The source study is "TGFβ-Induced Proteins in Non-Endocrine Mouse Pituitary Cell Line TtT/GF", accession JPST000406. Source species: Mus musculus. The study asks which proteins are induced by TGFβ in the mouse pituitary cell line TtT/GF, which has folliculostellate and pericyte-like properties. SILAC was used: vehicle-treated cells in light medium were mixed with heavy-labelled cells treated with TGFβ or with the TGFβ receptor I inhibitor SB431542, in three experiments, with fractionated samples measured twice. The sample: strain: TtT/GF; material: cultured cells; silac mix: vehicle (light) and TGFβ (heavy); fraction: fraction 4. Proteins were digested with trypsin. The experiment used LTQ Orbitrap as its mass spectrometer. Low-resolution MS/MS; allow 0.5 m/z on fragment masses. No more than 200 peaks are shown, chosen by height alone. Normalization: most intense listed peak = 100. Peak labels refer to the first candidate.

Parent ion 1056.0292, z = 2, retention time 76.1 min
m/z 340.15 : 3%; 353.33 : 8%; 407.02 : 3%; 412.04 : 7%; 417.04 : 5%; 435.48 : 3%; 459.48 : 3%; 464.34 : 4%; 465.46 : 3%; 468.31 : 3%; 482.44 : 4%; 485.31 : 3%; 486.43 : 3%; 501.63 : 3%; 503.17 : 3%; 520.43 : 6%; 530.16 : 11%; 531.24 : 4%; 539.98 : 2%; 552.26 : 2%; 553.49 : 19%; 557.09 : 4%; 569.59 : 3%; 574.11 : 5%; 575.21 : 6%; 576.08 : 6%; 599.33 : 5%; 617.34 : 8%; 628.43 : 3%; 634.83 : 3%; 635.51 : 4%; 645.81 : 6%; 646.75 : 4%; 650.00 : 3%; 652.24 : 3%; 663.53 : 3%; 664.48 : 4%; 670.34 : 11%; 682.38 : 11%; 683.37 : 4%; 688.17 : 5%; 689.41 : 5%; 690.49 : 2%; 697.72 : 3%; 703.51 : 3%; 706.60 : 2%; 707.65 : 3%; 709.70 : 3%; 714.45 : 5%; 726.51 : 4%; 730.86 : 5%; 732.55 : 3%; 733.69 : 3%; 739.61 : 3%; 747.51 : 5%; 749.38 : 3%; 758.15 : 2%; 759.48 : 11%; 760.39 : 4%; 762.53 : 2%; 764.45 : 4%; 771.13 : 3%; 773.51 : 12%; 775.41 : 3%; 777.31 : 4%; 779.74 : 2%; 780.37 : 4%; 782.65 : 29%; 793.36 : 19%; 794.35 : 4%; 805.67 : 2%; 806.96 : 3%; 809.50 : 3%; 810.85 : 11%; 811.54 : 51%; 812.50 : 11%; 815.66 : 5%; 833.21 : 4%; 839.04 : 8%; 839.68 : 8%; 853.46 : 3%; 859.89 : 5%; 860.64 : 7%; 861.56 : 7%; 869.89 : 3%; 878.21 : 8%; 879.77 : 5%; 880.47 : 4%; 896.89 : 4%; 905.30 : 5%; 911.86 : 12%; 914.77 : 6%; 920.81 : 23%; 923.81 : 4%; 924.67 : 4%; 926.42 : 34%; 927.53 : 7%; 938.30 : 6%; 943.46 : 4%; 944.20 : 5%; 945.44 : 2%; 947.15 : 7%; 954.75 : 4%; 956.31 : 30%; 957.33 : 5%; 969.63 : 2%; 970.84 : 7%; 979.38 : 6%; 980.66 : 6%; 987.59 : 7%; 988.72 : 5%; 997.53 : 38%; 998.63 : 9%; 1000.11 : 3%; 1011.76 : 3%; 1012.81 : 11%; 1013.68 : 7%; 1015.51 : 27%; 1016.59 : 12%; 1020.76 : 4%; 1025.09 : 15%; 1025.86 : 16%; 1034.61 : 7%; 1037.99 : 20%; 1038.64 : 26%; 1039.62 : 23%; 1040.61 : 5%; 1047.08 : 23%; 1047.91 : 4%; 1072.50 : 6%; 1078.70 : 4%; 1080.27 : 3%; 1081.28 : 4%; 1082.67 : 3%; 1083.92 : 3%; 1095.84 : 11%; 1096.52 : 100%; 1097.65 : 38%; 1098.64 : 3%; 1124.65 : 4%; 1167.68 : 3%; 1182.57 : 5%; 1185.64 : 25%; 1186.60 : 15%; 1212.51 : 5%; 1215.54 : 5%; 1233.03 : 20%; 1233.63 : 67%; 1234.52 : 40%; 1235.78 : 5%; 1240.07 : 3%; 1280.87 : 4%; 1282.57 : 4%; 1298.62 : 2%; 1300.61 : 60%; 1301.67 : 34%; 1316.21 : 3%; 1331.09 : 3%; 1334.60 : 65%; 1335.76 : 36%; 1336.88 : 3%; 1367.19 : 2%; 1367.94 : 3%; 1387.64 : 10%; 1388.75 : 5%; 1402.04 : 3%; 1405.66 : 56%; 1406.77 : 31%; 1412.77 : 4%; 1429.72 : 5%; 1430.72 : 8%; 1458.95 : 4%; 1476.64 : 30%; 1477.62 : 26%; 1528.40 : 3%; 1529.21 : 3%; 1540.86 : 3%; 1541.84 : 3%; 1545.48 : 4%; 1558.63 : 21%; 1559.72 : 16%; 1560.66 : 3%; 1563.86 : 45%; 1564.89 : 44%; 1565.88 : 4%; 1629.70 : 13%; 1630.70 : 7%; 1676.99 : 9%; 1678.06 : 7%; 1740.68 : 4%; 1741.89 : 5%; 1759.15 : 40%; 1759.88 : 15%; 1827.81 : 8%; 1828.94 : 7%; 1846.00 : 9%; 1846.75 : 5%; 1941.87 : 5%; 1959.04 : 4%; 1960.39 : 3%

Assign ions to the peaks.
y(3) +SLK(+6.02): 353.33
y(5) +AE: 553.49
y(6) +E: 682.38
y(7) +E: 811.54
y(8) +D: 926.42
y(10) +GL: 1096.52
y(11) +H: 1233.63
y(12) +T: 1334.60
y(13) +A: 1405.66
y(14) +A: 1476.64
y(15) +S: 1563.86
y(15)++: 782.65
y(16) +L: 1676.99
y(18)++ +AY: 956.31
y(19)++ +L: 1012.81
b(8): 777.31
b(10) +TH: 1015.51
b(11) +G: 1072.50
b(12) +L: 1185.64
b(13) +D: 1300.61
b(14) +E: 1429.72
b(15) +E: 1558.63
b(16) +A: 1629.70
y(7)-H2O: 793.36
y(11)-H2O: 1215.54
y(13)-H2O: 1387.64
y(15)-H2O++: 773.51
b(5)-H2O: 530.16
b(8)-H2O: 759.48
b(10)-H2O: 997.53
b(12)-H2O: 1167.68
b(18)-H2O: 1827.81
a(8): 749.38
prec-H2O++: 1047.08
b(5)-H2O iso1: 531.24
y(6) iso1: 683.37
b(8)-H2O iso1: 760.39
y(7) iso1: 812.50
y(8) iso1: 927.53
b(10)-H2O iso1: 998.63
b(10) iso1: 1016.59
y(10) iso1: 1097.65
b(12) iso1: 1186.60
y(11) iso1: 1234.52
b(13) iso1: 1301.67
y(12) iso1: 1335.76
y(13) iso1: 1406.77
y(14) iso1: 1477.62
b(15) iso1: 1559.72
y(15) iso1: 1564.89
b(16) iso1: 1630.70
y(16) iso1: 1678.06
b(18)-H2O iso1: 1828.94

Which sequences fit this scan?
  SLAYLSAATHGLDEEAESLK(+6.02), 0.99

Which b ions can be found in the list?
b8, b10, b11, b12, b13, b14, b15 and b16.

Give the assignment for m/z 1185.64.
Peak at m/z 1185.64, assigned b(12): the first 12 residues (SLAYLSAATHGL), charge 1+.